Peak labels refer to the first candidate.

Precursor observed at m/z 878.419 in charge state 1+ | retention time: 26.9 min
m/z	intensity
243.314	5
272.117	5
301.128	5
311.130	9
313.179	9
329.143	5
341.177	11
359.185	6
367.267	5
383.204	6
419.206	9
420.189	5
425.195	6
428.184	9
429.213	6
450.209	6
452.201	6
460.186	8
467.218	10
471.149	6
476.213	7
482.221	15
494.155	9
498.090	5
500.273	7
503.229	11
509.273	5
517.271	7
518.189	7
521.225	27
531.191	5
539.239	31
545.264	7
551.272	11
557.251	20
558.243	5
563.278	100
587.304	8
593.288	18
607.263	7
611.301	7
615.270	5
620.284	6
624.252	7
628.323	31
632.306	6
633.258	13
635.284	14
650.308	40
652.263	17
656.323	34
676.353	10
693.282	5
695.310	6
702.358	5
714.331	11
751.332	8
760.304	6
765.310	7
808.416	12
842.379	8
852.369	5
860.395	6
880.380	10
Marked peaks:
  563.278 y6
  650.308 y7
  557.251 b6
  656.323 b7
  545.264 y6-H2O
  632.306 y7-H2O
  482.221 b5-H2O
  539.239 b6-H2O
  695.310 b8-H2O
  628.323 a7
  860.395 precursor-H2O
  329.143 internal-SPSG
  341.177 internal-PSGV
Proposed peptide: EVSPSGVGF
Match confidence: very strong, 99%
Other candidates: nothing close
Mods: none | Chemical formula: C39H59N9O14 | Monoisotopic mass: 877.4181 Da | Matched intensity: 43% | From protein: Aftiphilin (AFTPH, Q6ULP2) | Location: 36-44 | Species: Homo sapiens | Observed mass: 877.412 Da

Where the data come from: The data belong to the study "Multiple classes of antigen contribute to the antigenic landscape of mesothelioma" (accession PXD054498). Sample from Homo sapiens. Conditions of this sample: material: pleural effusion cells; clinical group: epithelioid malignant pleural mesothelioma; extract: HLA class I peptides (W6/32 immunoprecipitation). These are peptides measured without any protease digest. Source instrument: Bruker Daltonics timsTOF series.